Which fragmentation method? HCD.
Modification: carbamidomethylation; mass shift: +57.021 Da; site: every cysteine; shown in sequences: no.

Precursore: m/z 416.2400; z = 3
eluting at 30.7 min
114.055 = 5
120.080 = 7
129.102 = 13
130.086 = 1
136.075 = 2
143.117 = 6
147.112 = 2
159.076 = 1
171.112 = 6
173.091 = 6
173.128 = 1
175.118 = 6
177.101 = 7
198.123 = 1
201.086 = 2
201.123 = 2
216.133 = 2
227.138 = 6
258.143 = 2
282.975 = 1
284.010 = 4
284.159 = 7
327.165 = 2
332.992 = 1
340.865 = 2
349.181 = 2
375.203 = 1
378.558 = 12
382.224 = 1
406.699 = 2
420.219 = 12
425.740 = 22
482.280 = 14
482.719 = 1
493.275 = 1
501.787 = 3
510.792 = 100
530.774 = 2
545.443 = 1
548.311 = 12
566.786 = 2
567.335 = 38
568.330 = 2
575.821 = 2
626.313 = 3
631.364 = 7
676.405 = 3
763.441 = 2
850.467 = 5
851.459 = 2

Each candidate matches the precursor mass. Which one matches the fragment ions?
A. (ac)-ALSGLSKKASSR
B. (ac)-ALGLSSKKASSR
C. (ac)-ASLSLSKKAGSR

Answer B: (ac)-ALGLSSKKASSR. How many b and y ions does each candidate match? 11 for A, 15 for B and 4 for C.

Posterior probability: 99%
Peak identities: b1 (114.055); internal-LG-28 (143.117); internal-AS (159.076); internal-LG (171.112); internal-LS-28 (173.128); y1 (175.118); internal-SK-18 (198.123); internal-LS (201.123); internal-SK (216.133); b2 (227.138); internal-GLS (258.143); b3 (284.159); y10(3+) (340.865); y3 (349.181); y11(3+) (378.558); y7(2+) (382.224); y4 (420.219); y8(2+) (425.740); y9(2+) (482.280); y10-18(2+) (501.787); y10(2+) (510.792); y5 (548.311); y11(2+) (567.335); y6 (676.405); y7 (763.441); y8 (850.467)